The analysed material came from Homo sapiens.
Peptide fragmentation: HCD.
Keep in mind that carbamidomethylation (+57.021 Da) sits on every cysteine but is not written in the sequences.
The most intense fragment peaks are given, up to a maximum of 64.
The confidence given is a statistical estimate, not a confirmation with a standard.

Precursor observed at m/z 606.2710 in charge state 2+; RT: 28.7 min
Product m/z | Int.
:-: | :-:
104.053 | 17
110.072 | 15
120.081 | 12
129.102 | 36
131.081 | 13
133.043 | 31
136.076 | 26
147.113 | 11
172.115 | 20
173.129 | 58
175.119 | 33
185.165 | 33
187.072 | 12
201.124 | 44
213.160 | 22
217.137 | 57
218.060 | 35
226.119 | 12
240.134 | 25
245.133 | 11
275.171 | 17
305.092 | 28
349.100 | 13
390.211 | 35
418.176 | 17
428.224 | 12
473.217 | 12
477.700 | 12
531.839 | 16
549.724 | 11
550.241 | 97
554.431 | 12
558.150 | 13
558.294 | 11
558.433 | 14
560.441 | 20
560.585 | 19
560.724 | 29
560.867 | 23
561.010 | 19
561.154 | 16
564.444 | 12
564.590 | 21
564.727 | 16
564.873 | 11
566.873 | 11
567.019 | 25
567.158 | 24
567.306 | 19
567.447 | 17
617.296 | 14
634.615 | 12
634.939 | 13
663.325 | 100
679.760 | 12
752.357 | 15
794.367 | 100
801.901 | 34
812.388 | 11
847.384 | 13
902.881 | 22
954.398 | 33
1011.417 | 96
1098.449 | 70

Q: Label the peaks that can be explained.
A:
175.119  y(1) +R
390.211  y(3) +SQ
550.241  y(4) +C
663.325  y(5) +L
794.367  y(6) +M
954.398  y(7) +C
477.700  y(7)++
1011.417  y(8) +G
1098.449  y(9) +S
549.724  y(9)++
201.124  b(2) +LS
418.176  b(4) +GC
240.134  b(3)-H2O
173.129  a(2)
217.137  internal-ML-CO
218.060  internal-GC
245.133  internal-ML
305.092  internal-SGC
349.100  internal-GCM
104.053  M immonium
133.043  C(cam) immonium

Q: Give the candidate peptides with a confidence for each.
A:
1) LSGCMLCSQR: 0.99

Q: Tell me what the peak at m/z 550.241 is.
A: It is y(4) at m/z 550.241: the last 4 residues (CSQR), charge 1+.